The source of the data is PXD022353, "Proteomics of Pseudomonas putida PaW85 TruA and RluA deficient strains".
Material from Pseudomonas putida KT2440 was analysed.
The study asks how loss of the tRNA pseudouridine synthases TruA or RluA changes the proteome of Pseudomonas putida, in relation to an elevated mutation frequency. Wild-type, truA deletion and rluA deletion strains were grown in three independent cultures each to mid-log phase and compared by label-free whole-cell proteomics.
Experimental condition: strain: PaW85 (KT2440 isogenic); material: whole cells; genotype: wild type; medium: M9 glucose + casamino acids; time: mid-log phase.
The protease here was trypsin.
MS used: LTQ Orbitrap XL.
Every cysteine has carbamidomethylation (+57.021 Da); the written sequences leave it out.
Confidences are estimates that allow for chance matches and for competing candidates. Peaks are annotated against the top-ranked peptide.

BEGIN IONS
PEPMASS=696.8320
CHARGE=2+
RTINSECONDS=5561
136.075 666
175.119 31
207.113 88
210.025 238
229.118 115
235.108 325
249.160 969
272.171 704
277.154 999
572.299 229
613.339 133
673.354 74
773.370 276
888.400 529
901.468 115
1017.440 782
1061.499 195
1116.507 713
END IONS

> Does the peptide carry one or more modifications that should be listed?
Nope.

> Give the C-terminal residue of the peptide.
Arginine, i.e. R.

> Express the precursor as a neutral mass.
1391.649 Da, obtained as 2 × (m/z − 1.00728).

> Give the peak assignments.
ion	m/z
immonium Y	136.075
y_1	175.119
int VE	229.118
a_2	249.160
y_2	272.171
b_2	277.154
y_6	613.339
y_7	773.370
y_8	888.400
y_9	1017.440
y_10	1116.507

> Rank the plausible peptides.
1. LYVEDCGNAVPR - 99%

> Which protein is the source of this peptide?
Putative 3-methyladenine DNA glycosylase (PP_4812, Q88DL3), residues 159 to 170.

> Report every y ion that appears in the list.
y1, y2, y6, y7, y8, y9 and y10.

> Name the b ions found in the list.
b2.